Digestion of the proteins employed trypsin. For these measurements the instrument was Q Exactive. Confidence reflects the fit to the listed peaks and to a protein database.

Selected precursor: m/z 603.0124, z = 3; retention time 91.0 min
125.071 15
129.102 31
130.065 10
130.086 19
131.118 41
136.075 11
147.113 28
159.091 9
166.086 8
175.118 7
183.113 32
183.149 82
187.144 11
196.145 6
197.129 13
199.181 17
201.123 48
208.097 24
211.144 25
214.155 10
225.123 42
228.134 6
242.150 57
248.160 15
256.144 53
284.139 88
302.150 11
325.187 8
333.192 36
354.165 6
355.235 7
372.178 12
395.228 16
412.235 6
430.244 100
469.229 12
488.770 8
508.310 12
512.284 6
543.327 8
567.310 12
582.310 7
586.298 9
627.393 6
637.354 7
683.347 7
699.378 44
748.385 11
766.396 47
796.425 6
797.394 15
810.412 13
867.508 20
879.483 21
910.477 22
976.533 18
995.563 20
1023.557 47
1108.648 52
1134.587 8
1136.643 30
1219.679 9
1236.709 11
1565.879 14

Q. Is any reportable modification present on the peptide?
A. No reportable modification.

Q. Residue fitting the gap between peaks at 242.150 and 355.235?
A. Observed 113.085, residue mass 113.084, matched to leucine or isoleucine (L/I).

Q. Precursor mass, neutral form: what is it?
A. Neutral mass = 3 × (m/z − 1.00728) = 1806.015 Da.

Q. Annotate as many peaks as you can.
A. 147.11 -> y(1) +K | 333.19 -> y(2) +W | 430.24 -> y(3) +P | 543.33 -> y(4) +L | 867.51 -> y(7) +PLN | 1565.88 -> y(13) | 242.15 -> b(2) +IQ | 355.24 -> b(3) +L | 129.10 -> y(1)-H2O | 130.09 -> y(1)-NH3 | 412.24 -> y(3)-H2O | 225.12 -> b(2)-NH3 | 214.16 -> a(2) | 325.19 -> int(PLN) | 159.09 -> W immonium

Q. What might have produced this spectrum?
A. IQLLNSRDPLNLPWK (prob. 99%)
Probable co-eluting peptide: EVPIEELFTK (2+, m/z 602.83): 248.16 -> y(2) | 395.23 -> y(3) | 508.31 -> y(4) | 637.35 -> y(5) | 766.40 -> y(6) | 879.48 -> y(7) | 976.53 -> y(8)